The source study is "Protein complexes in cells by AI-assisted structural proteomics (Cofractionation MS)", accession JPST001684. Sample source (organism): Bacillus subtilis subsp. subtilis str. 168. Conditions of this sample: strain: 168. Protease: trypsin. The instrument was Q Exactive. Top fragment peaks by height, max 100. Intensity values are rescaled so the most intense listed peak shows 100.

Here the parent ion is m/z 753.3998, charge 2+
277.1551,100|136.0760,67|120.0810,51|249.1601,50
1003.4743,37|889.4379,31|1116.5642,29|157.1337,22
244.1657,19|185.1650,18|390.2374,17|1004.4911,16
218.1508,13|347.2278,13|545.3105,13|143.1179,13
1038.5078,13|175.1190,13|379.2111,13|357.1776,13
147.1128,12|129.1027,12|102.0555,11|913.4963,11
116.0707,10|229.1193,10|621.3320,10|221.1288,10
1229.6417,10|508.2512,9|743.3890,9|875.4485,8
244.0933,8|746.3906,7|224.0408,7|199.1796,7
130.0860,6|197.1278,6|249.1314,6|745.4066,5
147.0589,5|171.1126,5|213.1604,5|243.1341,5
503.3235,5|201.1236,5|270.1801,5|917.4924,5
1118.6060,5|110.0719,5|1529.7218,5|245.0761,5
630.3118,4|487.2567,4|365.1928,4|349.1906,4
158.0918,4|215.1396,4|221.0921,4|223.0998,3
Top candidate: LYILNHMLEGFR
Conf.: firm, 99%
Modified residues: none
Precursor mass error: -0.7 ppm
Backbone bonds with an ion: 8 of 11
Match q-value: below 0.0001
Protein match: Oligopeptidase PepF (pepF, O31605)
Observed mass: 1504.785 Da
Order not shown by the fragments: L1-Y2, H6-M7, G10-F11
Ion assignments:
m/z 102.06: imm(E)
m/z 110.07: imm(H)
m/z 120.08: imm(F)
m/z 136.08: imm(Y)
m/z 158.09: y1-NH3
m/z 175.12: y1
m/z 215.14: internal-LE-CO
m/z 243.13: internal-LE
m/z 249.16: a2
m/z 277.16: b2
m/z 365.19: internal-LNH
m/z 379.21: y3
m/z 390.24: b3
m/z 503.32: b4
m/z 508.25: y4
m/z 621.33: y5
m/z 889.44: y7
m/z 1003.47: y8
m/z 1116.56: y9
m/z 1229.64: y10